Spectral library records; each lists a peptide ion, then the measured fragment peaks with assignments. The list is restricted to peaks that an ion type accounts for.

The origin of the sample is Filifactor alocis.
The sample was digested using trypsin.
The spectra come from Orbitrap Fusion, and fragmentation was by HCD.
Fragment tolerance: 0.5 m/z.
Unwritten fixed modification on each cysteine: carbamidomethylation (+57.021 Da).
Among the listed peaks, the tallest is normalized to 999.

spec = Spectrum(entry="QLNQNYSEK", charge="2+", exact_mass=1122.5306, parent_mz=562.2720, msms=[(959.4,90,"b8-H2O"),(883.3,159,"y7 M+1"),(882.4,347,"y7"),(865.4,71,"y7-NH3"),(831.4,44,"b7-NH3"),(769.3,53,"y6 M+1"),(768.3,103,"y6"),(752.2,44,"y6-NH3 M+1"),(751.2,88,"y6-NH3"),(641.1,53,"y5 M+1"),(640.2,127,"y5"),(581.2,38,"b5-NH3"),(553.4,999,"precursor-H2O²⁺"),(527.3,73,"y4 M+1"),(526.2,192,"y4"),(466.1,58,"b4-H2O"),(363.0,194,"y3"),(356.1,53,"b3"),(339.1,84,"b3-NH3"),(276.1,62,"y2"),(258.0,42,"y2-H2O"),(242.2,61,"b2"),(225.0,104,"b2-NH3"),(224.1,85,"b2-H2O"),(214.1,208,"a2"),(147.0,141,"y1")])
ID confidence: 99%

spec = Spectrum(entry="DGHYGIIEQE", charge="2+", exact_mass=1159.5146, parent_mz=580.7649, msms=[(1014.4,70,"b9 M+1"),(1013.5,185,"b9"),(886.4,126,"b8 M+1"),(885.4,593,"b8"),(857.3,91,"a8"),(757.4,341,"b7 M+1"),(756.3,999,"b7"),(644.2,352,"b6 M+1"),(643.2,961,"b6"),(625.3,92,"b6-H2O"),(531.2,82,"b5 M+1"),(530.2,607,"b5"),(473.2,283,"b4"),(445.2,119,"a4"),(388.2,198,"y3-NH3"),(387.2,54,"y3-H2O"),(310.1,399,"b3"),(276.0,369,"y2"),(147.9,322,"y1")])
ID confidence: 99%

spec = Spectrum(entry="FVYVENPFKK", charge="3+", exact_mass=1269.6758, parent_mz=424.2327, msms=[(862.5,108,"y7 M+1"),(861.4,261,"y7"),(763.2,249,"y6 M+1"),(762.3,535,"y6"),(744.3,91,"y6-H2O"),(634.3,62,"y5 M+1"),(633.3,206,"y5"),(520.2,122,"y4 M+1"),(519.4,373,"y4"),(512.7,80,"y8²⁺"),(501.2,60,"y4-H2O"),(431.4,115,"y7²⁺"),(410.2,93,"b3"),(275.2,133,"y2"),(260.3,136,"y4²⁺"),(247.0,161,"b2"),(229.1,62,"b2-H2O"),(219.2,999,"a2"),(147.0,180,"y1")])
ID confidence: 99%

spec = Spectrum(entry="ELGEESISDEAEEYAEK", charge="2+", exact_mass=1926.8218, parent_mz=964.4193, msms=[(1686.5,87,"y15 M+1"),(1685.6,90,"y15"),(1499.6,97,"y13"),(1371.5,201,"y12 M+1"),(1370.5,429,"y12"),(1284.5,182,"y11 M+1"),(1283.4,263,"y11"),(1171.3,574,"y10 M+1"),(1170.3,999,"y10"),(1084.5,102,"y9 M+1"),(1083.4,296,"y9"),(968.4,163,"y8"),(955.5,73,"precursor-H2O²⁺"),(840.1,66,"y7 M+1"),(839.2,114,"y7"),(768.3,66,"y6"),(730.3,60,"a7"),(645.2,74,"b6"),(640.2,61,"y5 M+1"),(639.2,163,"y5"),(627.2,103,"b6-H2O"),(621.3,77,"y5-H2O"),(510.2,139,"y4"),(429.1,152,"b4"),(347.1,118,"y3"),(300.2,54,"b3"),(259.1,83,"y2-NH3"),(243.0,107,"b2"),(215.1,259,"a2"),(147.0,77,"y1")])
ID confidence: 99%

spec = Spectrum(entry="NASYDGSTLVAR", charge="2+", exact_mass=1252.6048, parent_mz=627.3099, msms=[(1069.4,522,"y10 M+1"),(1068.4,999,"y10"),(982.4,443,"y9 M+1"),(981.4,764,"y9"),(963.4,48,"y9-H2O"),(819.4,297,"y8 M+1"),(818.4,876,"y8"),(704.3,281,"y7 M+1"),(703.3,500,"y7"),(646.4,121,"y6"),(618.3,129,"precursor-H2O²⁺"),(560.4,53,"y5 M+1"),(559.3,166,"y5"),(534.9,55,"y10²⁺"),(458.3,90,"y4"),(345.2,56,"y3"),(273.1,112,"b3"),(255.1,344,"b3-H2O"),(246.1,138,"y2"),(186.0,700,"b2"),(175.1,80,"y1"),(169.2,63,"b2-NH3"),(158.1,622,"a2")])
ID confidence: 99%

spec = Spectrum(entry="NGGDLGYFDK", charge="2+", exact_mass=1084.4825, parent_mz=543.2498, msms=[(971.4,999,"y9"),(857.4,106,"y7"),(840.4,119,"y7-NH3"),(807.4,81,"b8-NH3"),(743.2,169,"y6 M+1"),(742.4,430,"y6"),(659.2,81,"b7-H2O"),(629.4,567,"y5"),(572.3,182,"y4"),(534.5,240,"precursor-H2O²⁺"),(410.1,125,"y3 M+1"),(409.2,485,"y3"),(344.1,108,"b4"),(326.2,85,"b4-H2O"),(262.1,344,"y2"),(244.1,80,"y2-H2O"),(172.1,165,"b2"),(155.1,284,"b2-NH3"),(147.2,206,"y1")])
ID confidence: 99%